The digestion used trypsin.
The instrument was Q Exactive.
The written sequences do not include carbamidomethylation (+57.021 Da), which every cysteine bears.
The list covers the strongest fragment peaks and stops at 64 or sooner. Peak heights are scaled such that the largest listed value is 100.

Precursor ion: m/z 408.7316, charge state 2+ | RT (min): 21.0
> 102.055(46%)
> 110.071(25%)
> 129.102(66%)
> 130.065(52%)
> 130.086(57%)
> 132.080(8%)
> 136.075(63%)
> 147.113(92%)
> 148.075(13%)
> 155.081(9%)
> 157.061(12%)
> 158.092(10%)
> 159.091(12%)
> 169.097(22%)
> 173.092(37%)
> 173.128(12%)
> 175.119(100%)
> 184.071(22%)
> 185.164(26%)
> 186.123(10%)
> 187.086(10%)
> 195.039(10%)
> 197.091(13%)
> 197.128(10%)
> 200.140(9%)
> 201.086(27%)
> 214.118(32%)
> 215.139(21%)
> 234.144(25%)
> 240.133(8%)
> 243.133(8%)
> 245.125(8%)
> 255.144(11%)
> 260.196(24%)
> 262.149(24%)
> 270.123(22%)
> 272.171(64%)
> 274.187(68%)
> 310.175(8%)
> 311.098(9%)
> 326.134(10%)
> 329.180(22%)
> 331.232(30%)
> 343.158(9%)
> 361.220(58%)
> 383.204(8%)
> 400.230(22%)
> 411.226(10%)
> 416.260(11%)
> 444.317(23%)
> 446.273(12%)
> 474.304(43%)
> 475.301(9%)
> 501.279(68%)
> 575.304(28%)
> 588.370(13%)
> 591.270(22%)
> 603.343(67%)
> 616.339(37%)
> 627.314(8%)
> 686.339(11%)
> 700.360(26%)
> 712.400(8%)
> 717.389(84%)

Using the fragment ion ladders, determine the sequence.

A neutral mass of 815.449 Da follows from the precursor at m/z 408.7316 with charge 2+.

For the y series, read from the C-terminus and start from water plus a proton (19.018):
y1 175.119: +156.101 = R
y2 262.149: +87.030 = S
y3 361.220: +99.071 = V
y4 474.304: +113.084 = L/I
y5 603.343: +129.039 = E
y6 717.389: +114.046 = N
Between the last y ion and the whole peptide (MH+): 99.07 = V

Reading from the N-terminal end, the b series starts at a proton (1.007):
b2 214.118: +213.111 = a gap, perhaps G + R, or N + V
b3 343.158: +129.040 = E

Peptide matched to the spectrum: VNELVSR, computed mass 815.450 Da. Caveat: nothing in these steps tells L from I.

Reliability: 0.99
Fragment assignments: [(102.06, "immonium E"), (158.09, "y1-NH3"), (175.12, "y1"), (186.12, "a2"), (197.09, "b2-NH3"), (214.12, "b2"), (245.13, "y2-NH3"), (262.15, "y2"), (326.13, "b3-NH3"), (343.16, "b3"), (361.22, "y3"), (474.30, "y4"), (603.34, "y5"), (700.36, "y6-NH3"), (717.39, "y6")]